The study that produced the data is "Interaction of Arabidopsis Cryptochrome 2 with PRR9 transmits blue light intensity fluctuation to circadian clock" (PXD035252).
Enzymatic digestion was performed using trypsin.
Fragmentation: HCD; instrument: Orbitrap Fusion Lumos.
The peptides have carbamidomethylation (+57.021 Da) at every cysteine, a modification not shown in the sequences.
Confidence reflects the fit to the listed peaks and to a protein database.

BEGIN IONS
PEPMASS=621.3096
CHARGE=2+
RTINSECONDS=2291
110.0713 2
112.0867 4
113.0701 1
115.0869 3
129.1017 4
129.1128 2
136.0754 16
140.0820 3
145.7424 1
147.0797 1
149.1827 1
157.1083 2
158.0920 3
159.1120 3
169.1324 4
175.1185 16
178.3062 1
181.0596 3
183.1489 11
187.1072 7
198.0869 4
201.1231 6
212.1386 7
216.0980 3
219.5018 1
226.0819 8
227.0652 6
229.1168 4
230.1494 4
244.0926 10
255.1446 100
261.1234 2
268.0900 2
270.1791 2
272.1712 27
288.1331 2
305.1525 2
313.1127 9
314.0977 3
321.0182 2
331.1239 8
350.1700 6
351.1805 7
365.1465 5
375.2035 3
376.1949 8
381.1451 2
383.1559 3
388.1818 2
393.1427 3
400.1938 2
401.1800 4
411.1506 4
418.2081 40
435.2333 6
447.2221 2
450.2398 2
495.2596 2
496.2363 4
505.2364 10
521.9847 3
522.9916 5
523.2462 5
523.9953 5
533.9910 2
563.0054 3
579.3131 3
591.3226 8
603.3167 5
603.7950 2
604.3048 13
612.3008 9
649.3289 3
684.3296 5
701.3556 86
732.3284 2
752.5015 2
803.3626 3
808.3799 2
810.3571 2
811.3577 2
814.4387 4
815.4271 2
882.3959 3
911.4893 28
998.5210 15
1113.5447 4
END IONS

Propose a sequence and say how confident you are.
1. QDSPIPVESNR (99%)

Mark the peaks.
175.1185 y1 +R | 376.1949 y3 +SN | 505.2364 y4 +E | 604.3048 y5 +V | 701.3556 y6 +P | 351.1805 y6++ | 814.4387 y7 +I | 911.4893 y8 +P | 998.5210 y9 +S | 1113.5447 y10 +D | 244.0926 b2 +QD | 331.1239 b3 +S | 157.1083 y1-H2O | 158.0920 y1-NH3 | 684.3296 y6-NH3 | 226.0819 b2-H2O | 227.0652 b2-NH3 | 313.1127 b3-H2O | 314.0977 b3-NH3 | 411.1506 b4-NH3 | 523.2462 b5-H2O | 216.0980 a2 | 612.3008 p-H2O++ | 201.1231 int(VE-CO) | 229.1168 int(VE) | 112.0867 imm. R-NH3 | 129.1128 imm. R

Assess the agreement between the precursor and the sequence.
m/z (calc) = 621.3097; error = -0.1 ppm.

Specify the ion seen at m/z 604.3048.
The signal at m/z 604.3048 is annotated y5: the last 5 residues (VESNR), charge 1+.